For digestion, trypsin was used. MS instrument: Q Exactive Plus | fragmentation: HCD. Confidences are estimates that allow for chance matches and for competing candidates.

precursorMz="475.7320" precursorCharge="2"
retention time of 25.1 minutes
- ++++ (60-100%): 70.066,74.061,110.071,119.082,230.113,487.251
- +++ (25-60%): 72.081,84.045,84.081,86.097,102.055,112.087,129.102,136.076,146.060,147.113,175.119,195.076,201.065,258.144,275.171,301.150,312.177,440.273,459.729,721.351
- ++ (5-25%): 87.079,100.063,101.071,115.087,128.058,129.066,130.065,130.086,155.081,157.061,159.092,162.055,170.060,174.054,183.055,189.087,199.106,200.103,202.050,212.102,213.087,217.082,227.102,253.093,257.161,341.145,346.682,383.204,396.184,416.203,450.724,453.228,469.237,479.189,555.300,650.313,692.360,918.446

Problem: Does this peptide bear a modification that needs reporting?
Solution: No, there is none to report.

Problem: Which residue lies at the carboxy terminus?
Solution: Lysine (K).

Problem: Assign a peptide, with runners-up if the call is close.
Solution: TQAYPDQK
Reliability: confident
Competing matches: nothing close

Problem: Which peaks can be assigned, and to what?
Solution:
P immonium	70.07
a1	74.06
Q-NH3 immonium	84.05
K-NH3 immonium	84.08
Q immonium	101.07
y1-H2O	129.10
y1-NH3	130.09
Y immonium	136.08
y1	147.11
b2-H2O	212.10
b2-NH3	213.09
b2	230.11
y2-H2O	257.16
y2-NH3	258.14
y2	275.17
b3	301.15
int. PDQ	341.15
y7-H2O^2	416.20
y4-H2O	469.24
y4	487.25
y5	650.31
y6	721.35

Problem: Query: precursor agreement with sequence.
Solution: Using the theoretical m/z of 475.7325, one obtains an error of -1.1 ppm.

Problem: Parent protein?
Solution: Phosphoglucomutase-1 (Pgm1, Q9D0F9), residues 9 to 16.

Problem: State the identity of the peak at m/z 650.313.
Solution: The annotation at m/z 650.313 is y5, which stands for the last 5 residues (YPDQK), charge 1+.